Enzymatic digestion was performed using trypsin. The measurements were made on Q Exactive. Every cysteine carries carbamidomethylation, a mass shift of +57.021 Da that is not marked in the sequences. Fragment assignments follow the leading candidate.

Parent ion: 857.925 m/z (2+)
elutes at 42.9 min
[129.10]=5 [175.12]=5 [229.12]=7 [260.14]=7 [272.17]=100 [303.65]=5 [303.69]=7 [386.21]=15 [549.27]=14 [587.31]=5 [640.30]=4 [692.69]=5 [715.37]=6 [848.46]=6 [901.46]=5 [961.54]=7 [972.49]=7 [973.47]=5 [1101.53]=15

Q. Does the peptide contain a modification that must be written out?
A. No, there is none to report.

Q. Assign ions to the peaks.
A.
175.12 → y1
229.12 → b2
272.17 → y2
587.31 → y5
715.37 → y6
901.46 → y7
972.49 → y8
1101.53 → y9

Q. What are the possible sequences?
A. VEQSGIEAWQSLDPR (confidence 99%)
Probably co-isolated: IDDPDAQLSLVYPNR (2+, m/z 858.43): y3 386.21, y4 549.27, y7 848.46, y8 961.54